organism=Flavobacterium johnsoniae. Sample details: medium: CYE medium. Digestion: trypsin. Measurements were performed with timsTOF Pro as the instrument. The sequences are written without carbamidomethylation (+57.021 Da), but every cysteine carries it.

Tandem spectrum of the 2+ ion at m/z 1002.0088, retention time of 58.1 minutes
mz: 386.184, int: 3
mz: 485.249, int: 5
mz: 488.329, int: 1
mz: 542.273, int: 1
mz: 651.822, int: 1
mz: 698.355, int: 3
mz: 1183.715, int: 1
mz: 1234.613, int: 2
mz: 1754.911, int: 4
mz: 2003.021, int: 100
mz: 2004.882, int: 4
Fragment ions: 1234.613 [y12], 1754.911 [y18], 386.184 [b3], 485.249 [b4], 542.273 [b5], 698.355 [b7], 2003.021 [precursor]
Candidate sequences:
- TFHVGGVAGGISEESSIVTR 0.90
PTMs: none
Formula: C86H139N25O30
Precursor mass error: -4.5 ppm
Intensity explained: 94%
Backbone bonds with an ion: 6 of 19
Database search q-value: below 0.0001
From protein: DNA-directed RNA polymerase subunit beta' (rpoC, A5FIJ4)
Residues: 949-968
Organism: Flavobacterium johnsoniae
Residues the ladder does not order: T1-F2, G6-V7, G9-R20